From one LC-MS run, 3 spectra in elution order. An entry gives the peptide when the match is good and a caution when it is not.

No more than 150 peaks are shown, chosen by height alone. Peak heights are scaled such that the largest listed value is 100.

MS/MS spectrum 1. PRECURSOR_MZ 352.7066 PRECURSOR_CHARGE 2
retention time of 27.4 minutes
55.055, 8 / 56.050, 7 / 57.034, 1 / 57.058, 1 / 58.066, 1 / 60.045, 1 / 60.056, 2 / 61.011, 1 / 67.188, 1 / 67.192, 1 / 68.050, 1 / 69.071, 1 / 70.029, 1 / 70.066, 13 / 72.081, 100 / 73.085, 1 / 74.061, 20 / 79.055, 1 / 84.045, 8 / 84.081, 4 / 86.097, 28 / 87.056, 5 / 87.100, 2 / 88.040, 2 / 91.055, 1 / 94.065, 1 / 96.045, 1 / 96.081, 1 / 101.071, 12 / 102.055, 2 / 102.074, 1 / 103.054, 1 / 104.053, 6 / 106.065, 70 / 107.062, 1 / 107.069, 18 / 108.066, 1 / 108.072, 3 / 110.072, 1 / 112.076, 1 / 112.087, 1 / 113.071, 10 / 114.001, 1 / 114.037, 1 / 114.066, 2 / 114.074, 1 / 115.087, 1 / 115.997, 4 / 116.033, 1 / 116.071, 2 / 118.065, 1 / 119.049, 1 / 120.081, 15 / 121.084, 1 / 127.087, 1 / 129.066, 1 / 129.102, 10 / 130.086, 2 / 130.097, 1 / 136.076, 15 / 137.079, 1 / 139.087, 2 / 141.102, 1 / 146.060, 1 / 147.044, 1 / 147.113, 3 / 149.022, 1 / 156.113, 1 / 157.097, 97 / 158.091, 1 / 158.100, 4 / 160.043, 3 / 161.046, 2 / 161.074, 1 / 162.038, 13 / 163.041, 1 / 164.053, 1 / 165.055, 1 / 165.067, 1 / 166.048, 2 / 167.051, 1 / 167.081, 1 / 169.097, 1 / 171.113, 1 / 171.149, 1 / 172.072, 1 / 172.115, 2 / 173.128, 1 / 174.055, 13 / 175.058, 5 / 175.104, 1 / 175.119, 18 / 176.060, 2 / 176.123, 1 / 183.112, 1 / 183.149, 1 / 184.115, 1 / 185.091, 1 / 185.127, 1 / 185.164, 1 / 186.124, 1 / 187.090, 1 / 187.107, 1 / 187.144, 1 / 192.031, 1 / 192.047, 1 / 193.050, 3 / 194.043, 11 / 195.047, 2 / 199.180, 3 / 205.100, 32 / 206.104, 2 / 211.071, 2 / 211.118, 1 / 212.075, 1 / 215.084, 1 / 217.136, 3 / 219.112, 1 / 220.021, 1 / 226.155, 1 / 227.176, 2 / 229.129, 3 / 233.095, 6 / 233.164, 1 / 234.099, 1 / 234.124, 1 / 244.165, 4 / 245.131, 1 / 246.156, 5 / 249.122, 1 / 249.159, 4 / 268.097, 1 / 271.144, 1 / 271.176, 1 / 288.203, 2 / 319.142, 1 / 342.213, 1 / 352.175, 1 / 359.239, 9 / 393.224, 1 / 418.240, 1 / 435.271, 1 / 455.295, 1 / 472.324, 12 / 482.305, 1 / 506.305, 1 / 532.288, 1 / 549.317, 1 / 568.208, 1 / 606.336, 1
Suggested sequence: no reliable match

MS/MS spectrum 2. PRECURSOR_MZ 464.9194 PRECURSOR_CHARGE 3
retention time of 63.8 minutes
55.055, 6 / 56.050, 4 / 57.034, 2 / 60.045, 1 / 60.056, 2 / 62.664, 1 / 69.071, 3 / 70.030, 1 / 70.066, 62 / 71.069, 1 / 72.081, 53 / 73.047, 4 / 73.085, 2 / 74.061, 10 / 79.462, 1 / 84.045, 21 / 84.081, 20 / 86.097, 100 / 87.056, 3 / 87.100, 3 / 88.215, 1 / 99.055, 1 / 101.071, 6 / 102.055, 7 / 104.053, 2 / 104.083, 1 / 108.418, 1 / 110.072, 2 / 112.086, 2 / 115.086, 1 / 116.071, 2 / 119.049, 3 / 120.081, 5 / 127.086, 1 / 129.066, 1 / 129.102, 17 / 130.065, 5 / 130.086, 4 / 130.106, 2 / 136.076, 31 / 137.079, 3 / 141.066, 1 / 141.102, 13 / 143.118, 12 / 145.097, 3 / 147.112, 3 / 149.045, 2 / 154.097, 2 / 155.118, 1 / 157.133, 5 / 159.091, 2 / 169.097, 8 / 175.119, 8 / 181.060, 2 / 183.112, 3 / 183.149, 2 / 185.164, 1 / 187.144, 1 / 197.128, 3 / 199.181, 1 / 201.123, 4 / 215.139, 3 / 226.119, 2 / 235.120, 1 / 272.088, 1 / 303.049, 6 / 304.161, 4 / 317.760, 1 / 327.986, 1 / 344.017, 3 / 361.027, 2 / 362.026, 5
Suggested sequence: no reliable match

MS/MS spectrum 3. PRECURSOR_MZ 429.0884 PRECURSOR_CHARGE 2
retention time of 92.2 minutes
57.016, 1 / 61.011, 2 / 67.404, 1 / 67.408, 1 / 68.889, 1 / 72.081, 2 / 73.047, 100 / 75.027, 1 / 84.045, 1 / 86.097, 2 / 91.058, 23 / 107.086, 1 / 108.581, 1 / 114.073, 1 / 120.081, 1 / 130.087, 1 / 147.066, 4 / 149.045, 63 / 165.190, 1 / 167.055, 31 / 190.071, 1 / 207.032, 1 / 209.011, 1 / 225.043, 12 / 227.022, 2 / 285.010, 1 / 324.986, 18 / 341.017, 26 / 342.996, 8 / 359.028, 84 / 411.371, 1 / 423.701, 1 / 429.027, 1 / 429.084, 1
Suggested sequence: unassigned

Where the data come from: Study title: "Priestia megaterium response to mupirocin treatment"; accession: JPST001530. Sample: Priestia megaterium NBRC 15308 = ATCC 14581. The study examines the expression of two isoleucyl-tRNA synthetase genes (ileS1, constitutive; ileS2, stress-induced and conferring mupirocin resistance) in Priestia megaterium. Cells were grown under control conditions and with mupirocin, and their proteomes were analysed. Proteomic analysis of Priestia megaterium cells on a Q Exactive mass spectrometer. Sample conditions: strain: NBRC 15308 (ATCC 14581). Digestion enzyme: trypsin. Spectra were acquired on Q Exactive.